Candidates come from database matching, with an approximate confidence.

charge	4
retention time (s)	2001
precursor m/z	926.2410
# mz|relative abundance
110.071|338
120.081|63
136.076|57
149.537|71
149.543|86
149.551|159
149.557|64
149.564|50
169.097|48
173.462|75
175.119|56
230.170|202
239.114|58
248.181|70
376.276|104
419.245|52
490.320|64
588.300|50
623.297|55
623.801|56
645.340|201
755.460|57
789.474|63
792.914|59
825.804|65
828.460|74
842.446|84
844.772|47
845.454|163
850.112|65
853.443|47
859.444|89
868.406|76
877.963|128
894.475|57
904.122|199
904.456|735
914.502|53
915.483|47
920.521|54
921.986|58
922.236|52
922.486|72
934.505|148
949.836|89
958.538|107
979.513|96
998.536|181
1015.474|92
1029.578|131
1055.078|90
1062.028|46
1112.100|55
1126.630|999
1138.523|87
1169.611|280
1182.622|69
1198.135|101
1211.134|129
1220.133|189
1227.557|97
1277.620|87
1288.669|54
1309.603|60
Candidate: (tmt)-TC(cam)FETFPDK(tmt)VAIQLNDTHPALSIPELMR (prob. 99%)
Modifications: a TMT 6/10/11-plex tag on the N-terminus, carbamidomethylation on C2 and a TMT 6/10/11-plex tag on K9; Chemical formula: C160[13C]8H267N39[15N]2O48S2; Theoretical neutral mass: 3700.9363 Da; Precursor mass error: -0.4 ppm; Matched intensity: 59%; From protein: Glycogen phosphorylase, brain form (PYGB, P11216); Species: Homo sapiens; Measured neutral mass: 3700.935 Da
Identified fragments:
  110.071 Imm-H
  120.081 Imm-F
  169.097 int(PA)
  175.119 y1
  230.170 cleaved tag
  239.114 int(TH)
  419.245 y3
  645.340 y5
  792.914 b9++
  825.804 y20+++
  842.446 b10++
  845.454 y7
  859.444 b18+++
  868.406 b5
  877.963 b11++
  915.483 b20+++
  921.986 prec-NH3++++
  922.236 prec-NH3++++ M+1
  922.486 prec-NH3++++ M+2
  934.505 b12++
  958.538 y8
  998.536 b13++
  1015.474 b6
  1029.578 y9
  1055.078 b14++
  1112.100 b15++
  1126.630 y10
  1169.611 b16++
  1211.134 b17-H2O++
  1220.133 b17++
  1227.557 b8
  1288.669 b18++

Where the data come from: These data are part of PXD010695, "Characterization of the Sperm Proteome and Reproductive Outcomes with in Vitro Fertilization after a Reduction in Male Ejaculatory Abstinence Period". The origin of the sample is Homo sapiens. Sample conditions: material: sperm from semen; clinical group: normal. The proteins underwent trypsin digestion. The instrument was Orbitrap Fusion, and the fragmentation method was HCD.